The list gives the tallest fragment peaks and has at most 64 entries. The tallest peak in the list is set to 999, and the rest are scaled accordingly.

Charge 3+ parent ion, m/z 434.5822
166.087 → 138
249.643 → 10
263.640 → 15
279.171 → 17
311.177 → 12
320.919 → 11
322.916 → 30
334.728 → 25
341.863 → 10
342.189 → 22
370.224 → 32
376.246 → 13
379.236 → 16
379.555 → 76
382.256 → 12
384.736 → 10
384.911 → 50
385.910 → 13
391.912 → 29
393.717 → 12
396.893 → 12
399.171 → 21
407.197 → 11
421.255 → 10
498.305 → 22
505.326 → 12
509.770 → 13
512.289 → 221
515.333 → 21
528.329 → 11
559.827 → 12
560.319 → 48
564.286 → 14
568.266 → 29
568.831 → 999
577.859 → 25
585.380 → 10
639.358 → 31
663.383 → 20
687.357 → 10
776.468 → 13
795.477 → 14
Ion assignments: y1+ 166.087 | y2+ 279.171 | y5+ 663.383 | y6+ 776.468 | b3+ 342.189 | b5++ 263.640 | b6+ 639.358 | b9++ 512.289 | b10++ 568.831 | b6-H2O++ 311.177 | b10-H2O++ 559.827 | b10-NH3++ 560.319 | internal-LKQQ 498.305
Peptide: ARNPSLKQQLF, very high
Modifications: none
Mass error: -0.3 ppm
Explained intensity: 74%
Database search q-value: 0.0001
Residues the ladder does not order: A1-N3, P4-S5, K7-Q9

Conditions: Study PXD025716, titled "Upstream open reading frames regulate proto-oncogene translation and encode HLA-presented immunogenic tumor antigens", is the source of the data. In terms of species, the sample is from Homo sapiens. Conditions of this sample: material: CD34-enriched hematopoietic progenitor cells from mobilized blood; clinical group: benign (no hematological malignancy); extract: HLA class I peptides (W6/32 immunoaffinity); method: nano-LC-MS/MS, Orbitrap Fusion Lumos, CID, positive. The experiment did not involve protease digestion of the sample. How were the ions fragmented? By CID.